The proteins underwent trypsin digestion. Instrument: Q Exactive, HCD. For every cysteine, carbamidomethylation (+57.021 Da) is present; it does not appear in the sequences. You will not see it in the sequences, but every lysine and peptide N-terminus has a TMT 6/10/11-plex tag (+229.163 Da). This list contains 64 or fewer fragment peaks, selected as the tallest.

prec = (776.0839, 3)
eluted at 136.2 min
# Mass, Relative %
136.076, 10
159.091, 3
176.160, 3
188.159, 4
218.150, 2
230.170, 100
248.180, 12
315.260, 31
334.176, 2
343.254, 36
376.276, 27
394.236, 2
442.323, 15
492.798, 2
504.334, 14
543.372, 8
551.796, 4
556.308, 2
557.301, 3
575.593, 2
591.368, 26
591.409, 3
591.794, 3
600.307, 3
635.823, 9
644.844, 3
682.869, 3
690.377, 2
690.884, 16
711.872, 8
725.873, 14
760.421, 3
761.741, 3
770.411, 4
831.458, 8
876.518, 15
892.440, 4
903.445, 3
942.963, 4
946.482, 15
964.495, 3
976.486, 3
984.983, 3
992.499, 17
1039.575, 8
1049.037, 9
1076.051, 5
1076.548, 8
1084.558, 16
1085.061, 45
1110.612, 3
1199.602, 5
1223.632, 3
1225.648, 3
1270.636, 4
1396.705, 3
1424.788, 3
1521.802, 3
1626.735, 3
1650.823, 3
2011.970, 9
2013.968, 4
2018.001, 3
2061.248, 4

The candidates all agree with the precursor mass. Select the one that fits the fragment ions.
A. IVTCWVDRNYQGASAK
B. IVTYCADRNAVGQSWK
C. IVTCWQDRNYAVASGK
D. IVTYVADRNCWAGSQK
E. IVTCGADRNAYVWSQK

Candidate E.

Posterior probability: 99%
Fragment matches: Imm-Y (136.08), Imm-W (159.09), cleaved tag (230.17), a1 (315.26), AYV internal (334.18), b1 (343.25), y1 (376.28), b2 (442.32), y2 (504.33), b3 (543.37), b8(2+) (551.80), y3 (591.37), b9-17(2+) (600.31), b10-17(2+) (635.82), y9(2+) (690.88), b11(2+) (725.87), b5 (760.42), p-17(3+) (770.41), b6 (831.46), y5 (876.52), y13(2+) (892.44), b14-17(2+) (903.45), y14(2+) (942.96), b7 (946.48), y15(2+) (992.50), y6 (1039.58), y7 (1110.61), b9-17 (1199.60), b10-17 (1270.64)